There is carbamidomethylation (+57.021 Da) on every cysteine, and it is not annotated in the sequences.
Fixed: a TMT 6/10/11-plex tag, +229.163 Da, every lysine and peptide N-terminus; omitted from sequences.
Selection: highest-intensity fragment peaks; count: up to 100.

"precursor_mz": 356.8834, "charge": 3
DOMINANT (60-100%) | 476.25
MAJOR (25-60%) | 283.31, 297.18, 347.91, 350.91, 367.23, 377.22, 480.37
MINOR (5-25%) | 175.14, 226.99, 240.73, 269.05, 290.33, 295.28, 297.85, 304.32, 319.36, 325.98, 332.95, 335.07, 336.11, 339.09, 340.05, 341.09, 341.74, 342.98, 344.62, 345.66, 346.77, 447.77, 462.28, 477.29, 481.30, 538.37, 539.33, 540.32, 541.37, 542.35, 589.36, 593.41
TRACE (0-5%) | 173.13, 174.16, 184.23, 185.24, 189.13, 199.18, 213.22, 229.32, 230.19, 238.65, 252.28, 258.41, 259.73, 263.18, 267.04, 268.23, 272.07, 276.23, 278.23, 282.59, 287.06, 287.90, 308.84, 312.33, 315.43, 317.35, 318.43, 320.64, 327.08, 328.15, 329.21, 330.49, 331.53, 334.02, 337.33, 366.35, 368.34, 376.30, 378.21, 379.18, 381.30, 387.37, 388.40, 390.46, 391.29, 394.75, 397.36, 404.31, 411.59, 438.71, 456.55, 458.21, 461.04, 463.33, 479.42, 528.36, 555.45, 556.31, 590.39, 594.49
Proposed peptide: HILVSDR (0.95) or HLIEATR (0.05)
Monoisotopic mass: 1067.6290 Da
Explained intensity: 52%
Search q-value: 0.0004
Measured neutral mass: 1067.628 Da
Stretches of unproven order: S5-D6
Fragment annotation (best match): 175.14 = y1, 240.73 = b2++, 295.28 = y5++, 297.18 = b3++, 346.77 = b4++, 350.91 = precursor-H2O+++, 367.23 = b1, 368.34 = b1 M+1, 377.22 = y3, 378.21 = y3 M+1, 447.77 = b6++, 462.28 = b2-H2O, 463.33 = b2-H2O M+1, 476.25 = y4, 477.29 = y4 M+1, 480.37 = b2, 481.30 = b2 M+1, 589.36 = y5, 590.39 = y5 M+1, 593.41 = b3, 594.49 = b3 M+1

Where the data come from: The sample was prepared from Homo sapiens. Proteins were cut into peptides with trypsin. Instrument = Orbitrap Fusion Lumos; fragmentation = CID. Fragment m/z values are accurate only to about 0.5.